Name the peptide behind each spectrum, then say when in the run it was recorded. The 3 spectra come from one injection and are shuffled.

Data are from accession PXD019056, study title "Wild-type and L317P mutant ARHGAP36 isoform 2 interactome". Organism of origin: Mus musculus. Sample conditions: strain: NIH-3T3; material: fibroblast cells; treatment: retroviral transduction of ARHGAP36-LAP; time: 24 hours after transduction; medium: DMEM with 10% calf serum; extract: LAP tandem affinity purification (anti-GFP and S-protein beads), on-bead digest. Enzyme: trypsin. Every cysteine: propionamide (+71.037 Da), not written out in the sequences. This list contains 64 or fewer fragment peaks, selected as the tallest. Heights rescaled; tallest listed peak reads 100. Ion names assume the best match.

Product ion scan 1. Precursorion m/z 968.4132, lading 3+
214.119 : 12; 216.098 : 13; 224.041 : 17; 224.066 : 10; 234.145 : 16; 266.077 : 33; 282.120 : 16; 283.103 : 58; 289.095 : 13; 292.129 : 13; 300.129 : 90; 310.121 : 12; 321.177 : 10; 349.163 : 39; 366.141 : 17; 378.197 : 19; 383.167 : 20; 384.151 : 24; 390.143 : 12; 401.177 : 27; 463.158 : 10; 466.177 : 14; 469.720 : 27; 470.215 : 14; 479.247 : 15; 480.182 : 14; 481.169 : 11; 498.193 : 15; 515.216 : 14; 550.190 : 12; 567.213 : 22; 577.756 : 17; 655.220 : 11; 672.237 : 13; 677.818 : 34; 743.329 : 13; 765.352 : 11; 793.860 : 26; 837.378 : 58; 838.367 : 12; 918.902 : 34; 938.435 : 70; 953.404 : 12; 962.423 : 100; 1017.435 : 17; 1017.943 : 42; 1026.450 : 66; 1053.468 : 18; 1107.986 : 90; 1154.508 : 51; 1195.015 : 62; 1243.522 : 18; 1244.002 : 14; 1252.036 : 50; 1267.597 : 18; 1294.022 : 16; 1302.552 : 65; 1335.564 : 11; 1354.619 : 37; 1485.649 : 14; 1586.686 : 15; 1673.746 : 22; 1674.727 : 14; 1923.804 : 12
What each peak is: [(234.145, "y2"), (321.177, "y3"), (378.197, "y4"), (479.247, "y5"), (938.435, "y8"), (469.720, "y8^2+"), (1053.468, "y9"), (1154.508, "y10"), (577.756, "y10^2+"), (1267.597, "y11"), (1354.619, "y12"), (677.818, "y12^2+"), (1485.649, "y13"), (743.329, "y13^2+"), (1586.686, "y14"), (793.860, "y14^2+"), (1673.746, "y15"), (837.378, "y15^2+"), (918.902, "y16^2+"), (1923.804, "y17"), (962.423, "y17^2+"), (1026.450, "y18^2+"), (1107.986, "y19^2+"), (1195.015, "y20^2+"), (1252.036, "y21^2+"), (1302.552, "y22^2+"), (300.129, "b3"), (401.177, "b4"), (515.216, "b5"), (1335.564, "b23^2+"), (953.404, "y17-H2O^2+"), (1017.435, "y18-H2O^2+"), (1017.943, "y18-NH3^2+"), (1243.522, "y21-NH3^2+"), (1294.022, "y22-NH3^2+"), (282.120, "b3-H2O"), (283.103, "b3-NH3"), (383.167, "b4-H2O"), (384.151, "b4-NH3"), (498.193, "b5-NH3"), (672.237, "b6-NH3"), (216.098, "internal TN"), (289.095, "internal NC"), (292.129, "internal YQ"), (390.143, "internal TNC"), (466.177, "internal CYQ")]
Possible peptides:
1. NGQTNCYQSYSTMSITDCRETGSSK: 99%
Recorded at 36.9 min

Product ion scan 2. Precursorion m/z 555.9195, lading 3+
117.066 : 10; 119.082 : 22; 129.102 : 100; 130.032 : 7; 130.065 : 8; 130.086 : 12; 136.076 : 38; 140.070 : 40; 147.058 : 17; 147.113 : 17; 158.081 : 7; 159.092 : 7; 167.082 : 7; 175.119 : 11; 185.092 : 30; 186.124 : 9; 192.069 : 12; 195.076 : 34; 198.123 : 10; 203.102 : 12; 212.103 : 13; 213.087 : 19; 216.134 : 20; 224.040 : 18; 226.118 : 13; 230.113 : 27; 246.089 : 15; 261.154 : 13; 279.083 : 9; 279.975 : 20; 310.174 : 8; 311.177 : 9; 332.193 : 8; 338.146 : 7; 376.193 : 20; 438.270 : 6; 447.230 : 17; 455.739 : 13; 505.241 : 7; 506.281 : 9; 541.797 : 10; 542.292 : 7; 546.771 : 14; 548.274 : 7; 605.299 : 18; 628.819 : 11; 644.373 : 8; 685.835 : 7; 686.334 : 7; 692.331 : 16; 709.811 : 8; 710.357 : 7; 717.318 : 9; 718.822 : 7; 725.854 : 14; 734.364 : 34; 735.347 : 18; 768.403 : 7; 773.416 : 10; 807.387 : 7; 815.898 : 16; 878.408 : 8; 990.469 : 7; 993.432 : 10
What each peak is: [(175.119, "y1"), (376.193, "y4"), (447.230, "y5"), (548.274, "y6"), (605.299, "y7"), (692.331, "y8"), (878.408, "y9"), (993.432, "y10"), (718.822, "y14^2+"), (230.113, "b2"), (709.811, "y14-H2O^2+"), (212.103, "b2-H2O"), (213.087, "b2-NH3"), (159.092, "imm(W)")]
Possible peptides:
1. TQEEGKDWSGTAGGSR: 99%
Recorded at 18.7 min

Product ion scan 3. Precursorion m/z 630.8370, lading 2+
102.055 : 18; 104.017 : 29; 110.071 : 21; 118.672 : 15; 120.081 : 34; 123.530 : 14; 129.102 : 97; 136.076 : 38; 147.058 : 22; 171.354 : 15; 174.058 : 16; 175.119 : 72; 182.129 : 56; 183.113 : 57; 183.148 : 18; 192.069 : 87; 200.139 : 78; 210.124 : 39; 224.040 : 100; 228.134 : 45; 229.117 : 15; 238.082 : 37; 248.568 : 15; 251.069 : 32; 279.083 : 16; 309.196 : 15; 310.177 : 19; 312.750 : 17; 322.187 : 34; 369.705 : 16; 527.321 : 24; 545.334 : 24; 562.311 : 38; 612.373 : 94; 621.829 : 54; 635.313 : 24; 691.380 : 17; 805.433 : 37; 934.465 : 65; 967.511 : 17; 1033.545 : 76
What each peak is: [(175.119, "y1"), (322.187, "y2"), (691.380, "y5"), (805.433, "y6"), (934.465, "y7"), (1033.545, "y8"), (228.134, "b2"), (210.124, "b2-H2O"), (309.196, "b3-H2O"), (310.177, "b3-NH3"), (200.139, "a2"), (621.829, "prec-H2O^2+"), (102.055, "imm(E)"), (120.081, "imm(F)")]
Possible peptides:
1. QVVENQQLFR: 99%
Recorded at 36.1 min